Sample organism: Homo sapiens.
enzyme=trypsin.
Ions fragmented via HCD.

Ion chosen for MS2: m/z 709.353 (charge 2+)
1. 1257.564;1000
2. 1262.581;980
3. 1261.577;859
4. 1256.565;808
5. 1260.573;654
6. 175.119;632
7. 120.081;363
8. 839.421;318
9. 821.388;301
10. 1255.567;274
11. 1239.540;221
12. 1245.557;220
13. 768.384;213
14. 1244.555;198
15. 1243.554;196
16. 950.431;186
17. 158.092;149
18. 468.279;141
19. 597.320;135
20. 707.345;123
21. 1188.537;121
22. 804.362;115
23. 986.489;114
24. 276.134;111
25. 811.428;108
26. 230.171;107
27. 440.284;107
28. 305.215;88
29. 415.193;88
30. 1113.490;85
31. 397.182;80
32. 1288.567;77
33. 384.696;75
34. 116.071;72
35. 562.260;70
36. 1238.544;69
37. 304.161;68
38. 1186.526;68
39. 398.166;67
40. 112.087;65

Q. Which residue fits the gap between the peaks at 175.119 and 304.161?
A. The gap is 129.042, which matches glutamate (E), residue mass 129.043.

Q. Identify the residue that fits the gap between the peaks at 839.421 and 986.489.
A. The match is phenylalanine (F): gap 147.068, residue mass 147.068.

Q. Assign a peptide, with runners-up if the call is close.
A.
1. [TMTpro]-YENGAFQER, probability 0.99

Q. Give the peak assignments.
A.
y1+ 175.119
y2+ 304.161
y6+ 707.345
y7+ 821.388
y8+ 950.431
b1+ 468.279
b2+ 597.320
b4+ 768.384
b5+ 839.421
b6+ 986.489
y1-NH3+ 158.092
y3-NH3+ 415.193
y4-NH3+ 562.260
y7-NH3+ 804.362
a1+ 440.284
a5+ 811.428
internal-GAF 276.134
imm R-NH3 112.087
imm F 120.081
cleaved tag 305.215

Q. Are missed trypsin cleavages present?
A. None present.